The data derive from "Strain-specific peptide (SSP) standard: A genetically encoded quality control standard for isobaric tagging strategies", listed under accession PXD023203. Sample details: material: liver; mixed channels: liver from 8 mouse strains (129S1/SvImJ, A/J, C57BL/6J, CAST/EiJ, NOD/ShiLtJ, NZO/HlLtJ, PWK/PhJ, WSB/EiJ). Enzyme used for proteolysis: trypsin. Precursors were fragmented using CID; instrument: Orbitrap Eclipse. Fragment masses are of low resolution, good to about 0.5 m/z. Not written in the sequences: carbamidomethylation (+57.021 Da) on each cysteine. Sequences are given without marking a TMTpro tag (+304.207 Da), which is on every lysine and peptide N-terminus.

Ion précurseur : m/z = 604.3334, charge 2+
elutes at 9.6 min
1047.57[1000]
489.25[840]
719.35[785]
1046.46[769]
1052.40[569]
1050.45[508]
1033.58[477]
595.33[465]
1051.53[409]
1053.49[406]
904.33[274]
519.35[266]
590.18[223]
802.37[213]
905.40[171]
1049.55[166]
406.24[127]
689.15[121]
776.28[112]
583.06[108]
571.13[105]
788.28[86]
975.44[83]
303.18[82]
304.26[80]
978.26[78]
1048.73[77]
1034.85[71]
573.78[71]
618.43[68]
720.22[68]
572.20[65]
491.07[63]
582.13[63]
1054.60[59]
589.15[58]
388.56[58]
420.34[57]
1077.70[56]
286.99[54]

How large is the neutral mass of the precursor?
Mass (neutral) 1206.652 Da, computed as (m/z − 1.00728) × 2.

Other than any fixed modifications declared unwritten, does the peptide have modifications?
No, none to report.

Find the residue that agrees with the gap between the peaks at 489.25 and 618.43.
A gap of 129.18 fits glutamate (E), residue mass 129.04.

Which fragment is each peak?
* 489.25 = y4
* 618.43 = y5 +E
* 689.15 = y6 +A
* 802.37 = y7 +I
* 406.24 = b1 +T
* 519.35 = b2 +I
* 590.18 = b3 +A
* 719.35 = b4 +E
* 776.28 = b5 +G
* 904.33 = b6 +Q
* 1033.58 = b7 +E
* 286.99 = y2-NH3
* 595.33 = precursor-H2O²⁺
* 720.22 = b4 iso1
* 905.40 = b6 iso1

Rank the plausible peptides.
TIAEGQER (99%)

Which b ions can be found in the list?
b1, b2, b3, b4, b5, b6 and b7.